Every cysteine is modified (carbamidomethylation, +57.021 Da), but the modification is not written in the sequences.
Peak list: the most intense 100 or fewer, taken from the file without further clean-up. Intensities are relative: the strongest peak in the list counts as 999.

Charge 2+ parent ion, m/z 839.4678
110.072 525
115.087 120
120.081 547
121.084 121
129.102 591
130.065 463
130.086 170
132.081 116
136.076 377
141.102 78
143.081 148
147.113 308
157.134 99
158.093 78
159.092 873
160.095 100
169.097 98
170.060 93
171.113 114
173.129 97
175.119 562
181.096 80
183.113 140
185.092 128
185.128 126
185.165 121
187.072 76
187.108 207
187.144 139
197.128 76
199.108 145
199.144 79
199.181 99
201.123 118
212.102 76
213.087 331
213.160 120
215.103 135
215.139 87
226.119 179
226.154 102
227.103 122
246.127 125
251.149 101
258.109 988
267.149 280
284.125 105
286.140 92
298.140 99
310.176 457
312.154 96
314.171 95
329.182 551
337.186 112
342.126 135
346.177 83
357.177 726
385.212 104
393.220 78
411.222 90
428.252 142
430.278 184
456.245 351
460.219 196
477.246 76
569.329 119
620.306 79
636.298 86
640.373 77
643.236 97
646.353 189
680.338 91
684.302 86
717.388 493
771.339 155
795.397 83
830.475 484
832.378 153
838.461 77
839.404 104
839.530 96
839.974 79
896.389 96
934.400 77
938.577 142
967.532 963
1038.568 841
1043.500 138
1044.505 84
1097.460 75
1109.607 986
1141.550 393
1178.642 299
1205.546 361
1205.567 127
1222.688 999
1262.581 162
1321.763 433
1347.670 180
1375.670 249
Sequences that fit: {"AADVVLAAHLASEAALR": 0.99}
Modifications: none; Explained intensity: 49%; Cleavages seen: 12 of 16; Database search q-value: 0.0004; Protein match: Proliferation-associated protein 2G4 (LOC118268095, A0A2H1WJA6); Organism: Spodoptera frugiperda
Ions assigned:
- y12+, 1222.688
- b3+, 258.109
- y11+, 1109.607
- y9+, 967.532
- y10+, 1038.568
- b4+, 357.177
- y1+, 175.119
- a4+, 329.182
- H immonium, 110.072
- y7+, 717.388
- y8+, 830.475
- y13+, 1321.763
- b5+, 456.245
- internal DV-CO, 187.108
- y6+, 646.353
- y4+, 430.278
- b2+, 143.081
- a5+, 428.252
- internal DV, 215.103
- internal LA, 185.128
- internal VL-CO, 185.165
- a2+, 115.087
- internal VL, 213.160
- b6+, 569.329
- internal HL, 251.149
- internal LA-CO, 157.134
- internal DVV, 314.171
- internal ADV, 286.140
- internal VV, 199.144
- y1-NH3+, 158.093
- b7+, 640.373
- internal AD, 187.072

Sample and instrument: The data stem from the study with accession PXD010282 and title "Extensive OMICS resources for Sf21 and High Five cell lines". Organisms in this study: Spodoptera frugiperda and Trichoplusia ni. Conditions of this sample: strain: Sf21; material: cells; extract: tryptic peptides, high pH reversed-phase prefractionated; method: MaxQuant Andromeda peak list, HCD FTMS. Digest: trypsin. Fragment peaks have been charge-reduced to 1+ wherever their charge could be determined.